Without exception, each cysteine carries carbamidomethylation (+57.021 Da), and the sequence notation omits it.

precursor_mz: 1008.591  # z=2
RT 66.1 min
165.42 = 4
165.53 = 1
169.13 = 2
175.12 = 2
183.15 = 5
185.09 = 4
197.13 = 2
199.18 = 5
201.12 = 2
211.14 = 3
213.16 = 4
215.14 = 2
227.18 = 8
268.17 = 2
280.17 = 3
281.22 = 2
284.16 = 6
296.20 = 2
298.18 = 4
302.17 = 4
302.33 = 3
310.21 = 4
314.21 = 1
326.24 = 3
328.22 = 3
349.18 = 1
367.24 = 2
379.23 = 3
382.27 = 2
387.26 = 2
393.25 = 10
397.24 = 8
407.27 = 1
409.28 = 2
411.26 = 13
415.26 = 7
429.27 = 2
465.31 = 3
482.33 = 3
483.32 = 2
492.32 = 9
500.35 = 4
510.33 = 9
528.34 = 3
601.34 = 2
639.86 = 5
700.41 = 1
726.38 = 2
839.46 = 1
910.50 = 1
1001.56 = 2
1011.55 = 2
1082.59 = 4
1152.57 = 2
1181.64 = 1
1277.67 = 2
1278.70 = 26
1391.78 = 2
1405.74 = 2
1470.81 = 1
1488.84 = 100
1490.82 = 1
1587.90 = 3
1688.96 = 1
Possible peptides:
1. LLTTVPIPVATAITYLSSR 99%
Formula: C93H158N22O27 | Calculated monoisotopic mass: 2015.1667 Da | Backbone bonds with an ion: 14 of 18 | Taxon: Giardia duodenalis | Measured neutral mass: 2015.167 Da | Order not shown by the fragments: T14-L16
Ions assigned:
165.42 = 4 = ?
165.53 = 1 = ?
169.13 = 2 = int VP-CO
175.12 = 2 = y(1)
183.15 = 5 = int PI-CO
185.09 = 4 = ?
197.13 = 2 = int VP
199.18 = 5 = a(2)
201.12 = 2 = int TV
211.14 = 3 = int PI
213.16 = 4 = ?
215.14 = 2 = int LT
227.18 = 8 = b(2)
268.17 = 2 = int PVA
280.17 = 3 = int TVP-H2O
281.22 = 2 = ?
284.16 = 6 = int TTV-H2O
296.20 = 2 = ?
298.18 = 4 = int TVP
302.17 = 4 = int TTV
302.33 = 3 = ?
310.21 = 4 = b(3)-H2O
314.21 = 1 = ?
326.24 = 3 = ?
328.22 = 3 = b(3)
349.18 = 1 = y(3)
367.24 = 2 = ?
379.23 = 3 = ?
382.27 = 2 = ?
387.26 = 2 = ?
393.25 = 10 = ?
397.24 = 8 = ?
407.27 = 1 = int VPIP
409.28 = 2 = ?
411.26 = 13 = b(4)-H2O
415.26 = 7 = int LTTV
429.27 = 2 = b(4)
465.31 = 3 = ?
482.33 = 3 = ?
483.32 = 2 = ?
492.32 = 9 = ?
500.35 = 4 = a(5)
510.33 = 9 = b(5)-H2O
528.34 = 3 = b(5)
601.34 = 2 = ?
639.86 = 5 = y(12)++
700.41 = 1 = ?
726.38 = 2 = y(6)
839.46 = 1 = y(7)
910.50 = 1 = y(8)
1001.56 = 2 = ?
1011.55 = 2 = y(9)
1082.59 = 4 = y(10)
1152.57 = 2 = ?
1181.64 = 1 = y(11)
1277.67 = 2 = ?
1278.70 = 26 = y(12)
1391.78 = 2 = y(13)
1405.74 = 2 = ?
1470.81 = 1 = y(14)-H2O
1488.84 = 100 = y(14)
1490.82 = 1 = ?
1587.90 = 3 = y(15)
1688.96 = 1 = y(16)

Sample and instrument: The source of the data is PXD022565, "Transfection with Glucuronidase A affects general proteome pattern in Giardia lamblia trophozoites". Source species: Giardia duodenalis assemblage B. Sample details: strain: WBC6; material: trophozoites; genotype: wild type (untransfected); medium: modified TYI-S-33. Proteolysis: trypsin. Precursors were fragmented using HCD; instrument: Q Exactive HF.